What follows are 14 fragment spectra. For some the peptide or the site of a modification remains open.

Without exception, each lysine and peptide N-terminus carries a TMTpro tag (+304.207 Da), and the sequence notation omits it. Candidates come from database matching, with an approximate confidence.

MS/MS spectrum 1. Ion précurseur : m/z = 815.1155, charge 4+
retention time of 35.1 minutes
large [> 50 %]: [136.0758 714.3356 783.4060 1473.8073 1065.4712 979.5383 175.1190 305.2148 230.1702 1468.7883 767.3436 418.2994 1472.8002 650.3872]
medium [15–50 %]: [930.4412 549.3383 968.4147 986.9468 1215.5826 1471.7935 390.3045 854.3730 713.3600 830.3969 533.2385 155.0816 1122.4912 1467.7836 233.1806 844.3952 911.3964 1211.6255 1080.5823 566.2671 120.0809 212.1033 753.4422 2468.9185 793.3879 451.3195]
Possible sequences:
* SGN[+0.9840]FGGSRNMGGPYGGGNYGPGGSGGSGGYGGR (low)
* SGNFGGSRN[+0.9840]MGGPYGGGNYGPGGSGGSGGYGGR (low)
The peaks do not settle the modification site.
Precursor neutral mass: 3256.433 Da
Ion assignments under the best match:
- imm(F), 120.0809
- imm(Y), 136.0758
- y1, 175.1190
- GGP internal, 212.1033
- whole tag, 305.2148
- y13^2+, 533.2385
- y6, 566.2671
- b12^2+, 714.3356
- y9, 767.3436
- b14^2+, 844.3952
- y10, 854.3730
- y11, 911.3964
- y12, 968.4147
- b18^2+, 986.9468
- y13, 1065.4712
- y14, 1122.4912

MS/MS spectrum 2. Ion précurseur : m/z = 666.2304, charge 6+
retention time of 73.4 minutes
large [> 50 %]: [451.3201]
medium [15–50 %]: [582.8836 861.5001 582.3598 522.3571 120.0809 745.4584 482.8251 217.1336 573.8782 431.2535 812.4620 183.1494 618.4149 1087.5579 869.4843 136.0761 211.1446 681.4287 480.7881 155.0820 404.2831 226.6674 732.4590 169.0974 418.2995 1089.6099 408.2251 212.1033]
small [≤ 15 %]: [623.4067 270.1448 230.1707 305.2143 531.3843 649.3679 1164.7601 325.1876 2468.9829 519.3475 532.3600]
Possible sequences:
* VGKAVTPPMPLLTPATPGGLPPAAAVAAAAATAK with an M+1 precursor (low)
Precursor neutral mass: 3991.339 Da (M+1 peak)
Ion assignments:
- PGG internal, 212.1033
- TPA internal, 270.1448
- whole tag, 305.2143
- PGGL internal, 325.1876
- b1, 404.2831
- PPAAA internal, 408.2251
- y1, 451.3201
- b4^2+, 482.8251
- y2, 522.3571
- b5^2+, 532.3600
- b6-18^2+, 573.8782
- b6^2+, 582.8836
- y3, 623.4067
- b9^2+, 745.4584
- b6, 1164.7601

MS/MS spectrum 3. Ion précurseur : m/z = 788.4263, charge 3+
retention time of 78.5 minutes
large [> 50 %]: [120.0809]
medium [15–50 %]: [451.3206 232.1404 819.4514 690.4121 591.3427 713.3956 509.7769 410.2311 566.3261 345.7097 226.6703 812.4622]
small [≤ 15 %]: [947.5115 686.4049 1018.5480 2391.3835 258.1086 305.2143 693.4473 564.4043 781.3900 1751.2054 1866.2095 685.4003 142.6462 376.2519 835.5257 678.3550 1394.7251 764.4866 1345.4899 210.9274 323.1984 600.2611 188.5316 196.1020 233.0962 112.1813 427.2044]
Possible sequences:
* ATNVEQAFMTMAAEIK (high)
Molecular formula: C91[13C]14H173N21[15N]4O31S2
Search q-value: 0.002
Precursor neutral mass: 2362.257 Da
Ion assignments:
- imm(F), 120.0809
- MT internal, 233.0962
- EQ internal, 258.1086
- whole tag, 305.2143
- b1, 376.2519
- y1, 451.3206
- y2, 564.4043
- b3, 591.3427
- b4, 690.4121
- y3, 693.4473
- y4, 764.4866
- b5, 819.4514
- y5, 835.5257
- b6, 947.5115
- b7, 1018.5480

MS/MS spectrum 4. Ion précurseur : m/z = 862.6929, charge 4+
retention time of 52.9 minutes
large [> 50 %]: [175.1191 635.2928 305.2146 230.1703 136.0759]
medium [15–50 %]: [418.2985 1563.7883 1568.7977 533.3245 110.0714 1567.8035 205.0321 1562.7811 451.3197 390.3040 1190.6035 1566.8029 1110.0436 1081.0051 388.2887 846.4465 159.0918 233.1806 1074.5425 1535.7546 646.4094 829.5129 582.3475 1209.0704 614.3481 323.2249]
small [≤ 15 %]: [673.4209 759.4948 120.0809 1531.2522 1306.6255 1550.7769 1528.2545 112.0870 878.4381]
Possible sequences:
* IKDM[+15.9949]DLWEQQEEERITTMQLER with an M+2 precursor (low)
Precursor neutral mass: 3446.742 Da (M+2 peak)
Ion assignments:
- imm(R-17), 112.0870
- imm(W), 159.0918
- y1, 175.1191
- whole tag, 305.2146
- a1, 390.3040
- b1, 418.2985
- b5^2+, 614.3481
- y7, 878.4381
- y17^2+, 1110.0436

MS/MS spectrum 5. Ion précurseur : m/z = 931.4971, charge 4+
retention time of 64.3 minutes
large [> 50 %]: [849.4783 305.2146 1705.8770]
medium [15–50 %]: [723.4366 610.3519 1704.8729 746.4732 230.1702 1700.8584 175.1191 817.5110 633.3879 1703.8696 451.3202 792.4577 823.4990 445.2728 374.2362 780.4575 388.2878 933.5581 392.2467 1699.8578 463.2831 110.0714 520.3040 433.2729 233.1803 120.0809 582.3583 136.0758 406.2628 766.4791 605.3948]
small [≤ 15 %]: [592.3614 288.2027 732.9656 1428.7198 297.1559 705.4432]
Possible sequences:
* SSILLDVKPWDDETDM[+15.9949]AKLEECVR with an M+2 precursor (fairly high)
Molecular formula: C144[13C]21H269N33[15N]6O52S2
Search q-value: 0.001
Organism: Homo sapiens
Precursor neutral mass: 3721.959 Da (M+2 peak)
Ion assignments:
- y1, 175.1191
- whole tag, 305.2146
- b1, 392.2467
- b3, 592.3614
- b4, 705.4432
- b8^2+, 732.9656
- b6, 933.5581

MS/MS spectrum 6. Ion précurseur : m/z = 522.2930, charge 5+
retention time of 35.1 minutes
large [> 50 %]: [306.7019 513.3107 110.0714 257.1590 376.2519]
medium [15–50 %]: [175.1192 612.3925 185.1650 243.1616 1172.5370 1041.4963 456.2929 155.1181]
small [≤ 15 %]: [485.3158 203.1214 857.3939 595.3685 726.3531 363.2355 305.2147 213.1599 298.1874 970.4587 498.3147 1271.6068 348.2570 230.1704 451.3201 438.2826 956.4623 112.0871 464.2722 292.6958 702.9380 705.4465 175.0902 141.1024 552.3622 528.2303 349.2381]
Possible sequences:
* AHVIVMAATNRPN[+0.9840]SIDPALRR (low)
* AHVIVMAATN[+0.9840]RPNSIDPALRR (very low)
* AHVIVMAATNRPNSIDPALRR with an M+1 precursor (very low)
Organism: Homo sapiens
Precursor neutral mass: 2606.429 Da
Ion assignments under the best match:
- imm(H), 110.0714
- imm(R-17), 112.0871
- y1, 175.1192
- VI-28 internal, 185.1650
- VI internal, 213.1599
- b2^2+, 257.1590
- y5-17^2+, 298.1874
- whole tag, 305.2147
- y5^2+, 306.7019
- a1, 348.2570
- b4^2+, 363.2355
- b1, 376.2519
- PALR internal, 438.2826
- y8^2+, 464.2722
- a2, 485.3158
- y4-17, 498.3147
- b2, 513.3107
- PN[+0.9840]SID internal, 528.2303
- y5-17, 595.3685
- y5, 612.3925

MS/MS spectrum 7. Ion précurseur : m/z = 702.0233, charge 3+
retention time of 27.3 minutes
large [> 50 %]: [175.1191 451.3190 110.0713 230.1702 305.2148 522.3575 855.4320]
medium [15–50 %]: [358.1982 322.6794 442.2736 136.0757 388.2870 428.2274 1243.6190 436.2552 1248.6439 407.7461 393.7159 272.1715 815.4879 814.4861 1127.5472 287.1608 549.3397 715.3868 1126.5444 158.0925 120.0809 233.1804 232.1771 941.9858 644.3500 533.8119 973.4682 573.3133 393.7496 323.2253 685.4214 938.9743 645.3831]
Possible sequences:
* HMAAASAECQNYAK with an M+1 precursor (fairly high)
* HMAAASAECQN[+0.9840]YAK (very low)
A deamidated peptide is hard to tell from a heavier isotope of the unmodified one.
Molecular formula: C77[13C]14H145N21[15N]4O27S2
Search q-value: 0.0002
Organism: Homo sapiens
Precursor neutral mass: 2103.048 Da (M+1 peak)
Ion assignments under the best match:
- imm(H), 110.0713
- imm(Y), 136.0757
- b2^2+, 287.1608
- whole tag, 305.2148
- b3^2+, 322.6794
- b4^2+, 358.1982
- b5^2+, 393.7159
- b6-18^2+, 428.2274
- b1, 442.2736
- y1, 451.3190
- y2, 522.3575
- b2, 573.3133
- b3, 644.3500
- y3, 685.4214
- b4, 715.3868

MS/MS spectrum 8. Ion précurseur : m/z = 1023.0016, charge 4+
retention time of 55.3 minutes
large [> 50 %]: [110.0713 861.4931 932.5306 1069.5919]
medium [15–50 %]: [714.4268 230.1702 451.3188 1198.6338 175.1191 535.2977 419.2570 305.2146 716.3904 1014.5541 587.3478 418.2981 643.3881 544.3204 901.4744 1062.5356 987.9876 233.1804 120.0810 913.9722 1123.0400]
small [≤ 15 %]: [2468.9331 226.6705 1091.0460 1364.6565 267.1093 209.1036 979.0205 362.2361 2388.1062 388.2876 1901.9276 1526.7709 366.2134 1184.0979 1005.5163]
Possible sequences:
* GGPAEGQLQENDRVAM[+15.9949]VN[+0.9840]GVSMDNVEHAFAVQQLR with an M+1 precursor (medium)
* GGPAEGQLQEN[+0.9840]DRVAM[+15.9949]VNGVSMDNVEHAFAVQQLR with an M+1 precursor (very low)
Precursor neutral mass: 4087.977 Da (M+1 peak)
Ion assignments under the best match:
- imm(H), 110.0713
- imm(F), 120.0810
- y1, 175.1191
- HA internal, 209.1036
- EH internal, 267.1093
- whole tag, 305.2146
- b1, 362.2361
- b2, 419.2570
- y9^2+, 535.2977
- y4, 544.3204
- b4, 587.3478
- y5, 643.3881
- y6, 714.4268
- b5, 716.3904
- y7, 861.4931
- b7, 901.4744
- b15^2+, 913.9722
- y8, 932.5306
- b8, 1014.5541
- y9, 1069.5919
- b19^2+, 1123.0400
- y10, 1198.6338
- y13, 1526.7709

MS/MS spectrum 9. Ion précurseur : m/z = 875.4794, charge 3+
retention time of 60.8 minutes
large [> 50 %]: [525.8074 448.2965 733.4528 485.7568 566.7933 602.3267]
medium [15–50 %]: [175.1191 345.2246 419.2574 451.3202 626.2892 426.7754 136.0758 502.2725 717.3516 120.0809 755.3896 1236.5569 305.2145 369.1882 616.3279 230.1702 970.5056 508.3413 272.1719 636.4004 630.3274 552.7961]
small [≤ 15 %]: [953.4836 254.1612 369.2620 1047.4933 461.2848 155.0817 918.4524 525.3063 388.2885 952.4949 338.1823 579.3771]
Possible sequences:
* KDC[+47.9847]EVVMM[+15.9949]IGLPGAGK (low)
* KDC[+47.9847]EVVM[+15.9949]MIGLPGAGK (low)
The peaks do not settle the modification site.
Organism: Homo sapiens
Precursor neutral mass: 2623.416 Da
Ion assignments under the best match:
- whole tag, 305.2145
- b1^2+, 369.2620
- b2^2+, 426.7754
- y1, 451.3202
- b3^2+, 502.2725
- y2, 508.3413
- b4^2+, 566.7933
- y3, 579.3771
- b5^2+, 616.3279
- y4, 636.4004
- y5, 733.4528

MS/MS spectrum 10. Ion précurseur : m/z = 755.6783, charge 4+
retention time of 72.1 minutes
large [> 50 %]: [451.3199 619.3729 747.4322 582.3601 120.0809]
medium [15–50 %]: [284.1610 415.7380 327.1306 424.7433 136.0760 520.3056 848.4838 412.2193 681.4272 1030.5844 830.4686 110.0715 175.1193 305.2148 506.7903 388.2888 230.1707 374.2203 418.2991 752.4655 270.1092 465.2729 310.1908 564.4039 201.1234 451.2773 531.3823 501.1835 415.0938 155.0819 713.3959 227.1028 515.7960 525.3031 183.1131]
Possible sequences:
* TGGVQTVTLIPGDGIGPEISAAVMK (fairly high)
Molecular formula: C121[13C]14H229N29[15N]4O41S
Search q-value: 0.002
Organism: Homo sapiens
Precursor neutral mass: 3018.684 Da
Ion assignments:
- PG internal, 155.0819
- TV-18 internal, 183.1131
- TV internal, 201.1234
- PE internal, 227.1028
- PGD internal, 270.1092
- whole tag, 305.2148
- PGDG internal, 327.1306
- y1, 451.3199
- b3, 520.3056
- y2, 582.3601
- b4, 619.3729
- y3, 681.4272
- b5, 747.4322
- y4, 752.4655
- b6-18, 830.4686
- b6, 848.4838
- b8-18, 1030.5844

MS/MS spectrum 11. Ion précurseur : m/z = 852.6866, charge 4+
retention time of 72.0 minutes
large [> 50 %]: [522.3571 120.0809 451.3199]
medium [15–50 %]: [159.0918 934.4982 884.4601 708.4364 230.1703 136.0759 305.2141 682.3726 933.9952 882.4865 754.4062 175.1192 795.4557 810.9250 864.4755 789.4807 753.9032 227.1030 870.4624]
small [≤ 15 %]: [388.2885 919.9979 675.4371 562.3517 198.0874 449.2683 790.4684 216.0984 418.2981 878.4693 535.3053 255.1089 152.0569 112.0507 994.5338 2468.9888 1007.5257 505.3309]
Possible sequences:
* SGPFGQIFRPDNFVFGQSGAGNN[+0.9840]WAK (low)
* SGPFGQIFRPDNFVFGQSGAGN[+0.9840]NWAK (very low)
The peaks do not settle the modification site.
Precursor neutral mass: 3406.717 Da
Ion assignments under the best match:
- imm(F), 120.0809
- imm(W), 159.0918
- QS-18 internal, 198.0874
- QS internal, 216.0984
- whole tag, 305.2141
- b2, 449.2683
- y1, 451.3199
- y2-17, 505.3309
- y2, 522.3571
- y3, 708.4364
- b11^2+, 753.9032
- b11^2+ iso1, 754.4062
- b12^2+, 810.9250
- b6, 878.4693
- b13^2+, 884.4601
- b14^2+, 933.9952
- b14^2+ iso1, 934.4982
- y6, 994.5338
- b15^2+, 1007.5257

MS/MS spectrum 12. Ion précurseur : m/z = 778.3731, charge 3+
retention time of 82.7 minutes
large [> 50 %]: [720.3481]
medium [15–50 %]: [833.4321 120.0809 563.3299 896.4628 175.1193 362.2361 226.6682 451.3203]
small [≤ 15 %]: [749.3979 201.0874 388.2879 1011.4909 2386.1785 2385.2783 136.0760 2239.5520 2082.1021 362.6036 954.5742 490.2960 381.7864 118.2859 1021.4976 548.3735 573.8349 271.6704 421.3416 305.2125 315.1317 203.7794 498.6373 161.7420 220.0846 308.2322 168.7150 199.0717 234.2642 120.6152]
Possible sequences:
* GQN[+0.9840]DLMGTAEDFADQFLR (fairly high)
Molecular formula: C94[13C]7H154N24[15N]2O35S
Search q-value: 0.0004
Organism: Homo sapiens
Precursor neutral mass: 2332.097 Da
Ion assignments:
- imm(F), 120.0809
- y1, 175.1193
- AE internal, 201.0874
- whole tag, 305.2125
- ADQ internal, 315.1317
- b1, 362.2361
- b2, 490.2960
- y4, 563.3299
- b4, 720.3481
- y6, 749.3979
- b5, 833.4321
- y7, 896.4628
- y8, 1011.4909
- b7, 1021.4976

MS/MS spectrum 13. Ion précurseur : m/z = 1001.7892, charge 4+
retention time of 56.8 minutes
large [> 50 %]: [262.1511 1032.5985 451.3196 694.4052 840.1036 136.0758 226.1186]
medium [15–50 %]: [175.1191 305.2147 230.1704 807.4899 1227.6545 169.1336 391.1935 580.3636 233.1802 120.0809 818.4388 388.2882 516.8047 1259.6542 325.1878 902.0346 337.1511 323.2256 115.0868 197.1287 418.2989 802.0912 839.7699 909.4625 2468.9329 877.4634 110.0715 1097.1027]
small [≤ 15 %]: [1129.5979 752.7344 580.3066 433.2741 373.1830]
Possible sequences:
* QIIRDM[+15.9949]EKLDEMEFNPVQQPQLNEK with an M+3 precursor (low)
* QIIRDMEKLDEM[+15.9949]EFNPVQQPQLNEK with an M+3 precursor (very low)
* QIIRDM[+15.9949]EKLDEMEFN[+0.9840]PVQQPQLNEK with an M+2 precursor (very low)
Organism: Homo sapiens
Precursor neutral mass: 4003.128 Da (M+3 peak)
Ion assignments under the best match:
- imm(F), 120.0809
- whole tag, 305.2147
- PVQ internal, 325.1878
- b1, 433.2741
- y1, 451.3196
- y6^2+, 516.8047
- y2, 580.3636
- y3, 694.4052
- b13^3+, 752.7344
- y4, 807.4899
- b15^3+, 839.7699
- b15^3+ iso1, 840.1036
- y6, 1032.5985

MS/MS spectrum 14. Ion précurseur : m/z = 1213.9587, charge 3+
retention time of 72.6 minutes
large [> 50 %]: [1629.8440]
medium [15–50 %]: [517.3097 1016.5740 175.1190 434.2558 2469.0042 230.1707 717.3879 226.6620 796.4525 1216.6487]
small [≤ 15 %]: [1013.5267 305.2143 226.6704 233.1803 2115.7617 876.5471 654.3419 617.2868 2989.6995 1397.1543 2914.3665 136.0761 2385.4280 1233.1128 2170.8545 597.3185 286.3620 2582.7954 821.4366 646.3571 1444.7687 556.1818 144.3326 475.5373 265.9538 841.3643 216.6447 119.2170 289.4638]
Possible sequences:
* EYGM[+15.9949]IYLGKDTN[+0.9840]GENIAESLVAEGLATR (medium)
* EYGM[+15.9949]IYLGKDTNGEN[+0.9840]IAESLVAEGLATR (very low)
Organism: Homo sapiens
Precursor neutral mass: 3638.854 Da
Ion assignments under the best match:
- imm(Y), 136.0761
- y1, 175.1190
- whole tag, 305.2143
- b1, 434.2558
- y5, 517.3097
- b2, 597.3185
- y6, 646.3571
- b3, 654.3419
- y7, 717.3879
- b6-64, 1013.5267
- y10, 1016.5740
- y12, 1216.6487
- y16, 1629.8440

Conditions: The sample was sourced from Homo sapiens. The sample was digested using trypsin. For these measurements the instrument was Orbitrap Exploris 480 and fragmentation was done by HCD.